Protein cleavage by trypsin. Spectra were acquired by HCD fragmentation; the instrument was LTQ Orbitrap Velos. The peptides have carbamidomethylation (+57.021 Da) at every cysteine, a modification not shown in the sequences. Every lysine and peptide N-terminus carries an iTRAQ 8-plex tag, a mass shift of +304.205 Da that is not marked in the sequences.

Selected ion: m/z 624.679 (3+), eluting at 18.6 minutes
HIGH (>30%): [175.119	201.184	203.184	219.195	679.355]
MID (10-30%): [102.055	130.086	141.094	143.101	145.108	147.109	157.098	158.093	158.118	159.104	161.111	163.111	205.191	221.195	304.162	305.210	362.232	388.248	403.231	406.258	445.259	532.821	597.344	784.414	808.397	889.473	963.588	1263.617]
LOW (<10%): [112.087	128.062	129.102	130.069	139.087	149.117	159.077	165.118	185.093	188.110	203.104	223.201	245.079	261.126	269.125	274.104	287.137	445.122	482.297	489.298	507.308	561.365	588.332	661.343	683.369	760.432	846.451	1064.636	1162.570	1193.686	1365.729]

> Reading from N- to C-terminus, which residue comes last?
The residue is arginine (R).

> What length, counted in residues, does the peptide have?
Length: 12 residues.

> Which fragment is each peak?
175.12 y1 +R, 304.16 y2 +E, 403.23 y3 +V, 963.59 y6 +GAK, 482.30 y6(2+), 1064.64 y7 +T, 532.82 y7(2+), 1193.69 y8 +E, 597.34 y8(2+), 1365.73 y10 +GD, 683.37 y10(2+), 406.26 b1 +T, 507.31 b2 +T, 679.36 b4 +GD, 808.40 b5 +E, 158.09 y1-NH3, 287.14 y2-NH3, 588.33 y8-H2O(2+), 489.30 b2-H2O, 661.34 b4-H2O, 274.10 internal TGD, 561.37 internal GAK, 102.06 immonium E, 112.09 immonium R-NH3, 305.21 intact tag

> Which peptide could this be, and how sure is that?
{"TTGDETGAKVER": "very strong, 99%"}

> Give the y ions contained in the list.
y1, y2, y3, y6, y7, y8 and y10.

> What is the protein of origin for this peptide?
Small ribosomal subunit protein eS1 (Rps3a, P49242, Rattus norvegicus), residues 241 to 252; the same sequence is also encoded elsewhere (other genes: 2).

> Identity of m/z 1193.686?
m/z 1193.686: y8, the last 8 residues (ETGAKVER), charge 1+.